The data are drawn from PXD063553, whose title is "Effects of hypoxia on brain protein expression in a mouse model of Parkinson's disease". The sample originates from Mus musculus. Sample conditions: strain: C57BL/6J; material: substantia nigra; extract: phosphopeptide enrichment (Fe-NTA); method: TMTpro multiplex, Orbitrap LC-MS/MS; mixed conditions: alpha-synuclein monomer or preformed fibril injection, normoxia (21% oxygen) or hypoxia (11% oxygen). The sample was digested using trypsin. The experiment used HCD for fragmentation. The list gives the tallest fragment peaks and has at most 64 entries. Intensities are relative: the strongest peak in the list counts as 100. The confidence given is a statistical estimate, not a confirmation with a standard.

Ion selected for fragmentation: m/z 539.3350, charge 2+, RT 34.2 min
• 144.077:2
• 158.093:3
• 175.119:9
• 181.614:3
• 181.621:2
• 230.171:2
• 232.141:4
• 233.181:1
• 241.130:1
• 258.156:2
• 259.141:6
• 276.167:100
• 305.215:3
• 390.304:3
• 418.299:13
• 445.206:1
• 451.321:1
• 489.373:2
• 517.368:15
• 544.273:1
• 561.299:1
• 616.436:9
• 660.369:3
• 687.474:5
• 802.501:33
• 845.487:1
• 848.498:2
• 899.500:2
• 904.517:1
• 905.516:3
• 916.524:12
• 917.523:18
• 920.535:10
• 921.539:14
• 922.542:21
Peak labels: 175.119 is y1 +R | 276.167 is y2 +T | 561.299 is y5 +VAD | 660.369 is y6 +V | 418.299 is b1 +(tmtpro)-L | 517.368 is b2 +V | 616.436 is b3 +V | 687.474 is b4 +A | 802.501 is b5 +D | 158.093 is y1-NH3 | 258.156 is y2-H2O | 259.141 is y2-NH3 | 445.206 is y4-NH3 | 544.273 is y5-NH3 | 390.304 is a1 | 489.373 is a2 | 305.215 is tag ion
Call: (tmtpro)-LVVADTR (confidence 0.99)
Chemical formula: C41[13C]7H85N11[15N]2O14; Calculated mass: 1076.6514 Da; Intensity explained: 68%; Backbone bonds with an ion: 6 of 6; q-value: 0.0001; Measured neutral mass: 1076.655 Da; Order not fixed by the main ion series: none